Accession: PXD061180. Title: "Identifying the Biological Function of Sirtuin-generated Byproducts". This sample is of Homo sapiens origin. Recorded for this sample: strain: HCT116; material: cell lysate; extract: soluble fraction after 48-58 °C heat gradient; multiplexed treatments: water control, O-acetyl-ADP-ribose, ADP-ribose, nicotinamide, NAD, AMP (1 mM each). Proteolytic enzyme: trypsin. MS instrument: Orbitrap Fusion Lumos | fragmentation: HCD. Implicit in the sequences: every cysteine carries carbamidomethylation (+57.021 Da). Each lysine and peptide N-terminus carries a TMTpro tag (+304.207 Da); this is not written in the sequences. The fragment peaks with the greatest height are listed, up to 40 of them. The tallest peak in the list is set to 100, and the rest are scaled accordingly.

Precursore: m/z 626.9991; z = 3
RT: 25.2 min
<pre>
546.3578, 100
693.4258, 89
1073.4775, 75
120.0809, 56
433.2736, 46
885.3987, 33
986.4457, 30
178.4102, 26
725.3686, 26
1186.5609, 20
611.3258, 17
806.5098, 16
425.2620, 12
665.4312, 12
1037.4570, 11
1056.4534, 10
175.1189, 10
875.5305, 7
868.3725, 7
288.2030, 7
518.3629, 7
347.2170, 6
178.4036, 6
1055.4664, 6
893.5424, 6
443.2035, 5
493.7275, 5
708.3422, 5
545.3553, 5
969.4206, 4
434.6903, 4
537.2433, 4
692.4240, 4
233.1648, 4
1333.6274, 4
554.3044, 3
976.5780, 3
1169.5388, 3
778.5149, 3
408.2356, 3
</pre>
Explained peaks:
  175.1189 y_1 +R
  288.2030 y_2 +I
  425.2620 y_3 +H
  554.3044 y_4 +E
  611.3258 y_5 +G
  725.3686 y_6 +N
  885.3987 y_7 +C
  443.2035 y_7(2+)
  986.4457 y_8 +T
  493.7275 y_8(2+)
  1073.4775 y_9 +S
  537.2433 y_9(2+)
  1186.5609 y_10 +I
  1333.6274 y_11 +F
  433.2736 b_1 +Q
  546.3578 b_2 +L
  693.4258 b_3 +F
  806.5098 b_4 +I
  893.5424 b_5 +S
  408.2356 y_3-17
  708.3422 y_6-17
  868.3725 y_7-17
  434.6903 y_7-17(2+)
  969.4206 y_8-17
  1055.4664 y_9-18
  1056.4534 y_9-17
  1169.5388 y_10-17
  875.5305 b_5-18
  976.5780 b_6-18
  518.3629 a_2
  665.4312 a_3
  778.5149 a_4
  120.0809 imm F
Sequences that fit:
1. QLFISTCNGEHIR - 99%
PTMs: only the fixed ones; Elemental formula: C75[13C]7H132N22[15N]2O24S; Monoisotopic mass: 1877.9743 Da; Precursor mass error: +0.6 ppm; Matched intensity: 91%; Backbone bonds with an ion: 12 of 12; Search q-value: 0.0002; Organism: Homo sapiens; Termini: one end was not made by the enzyme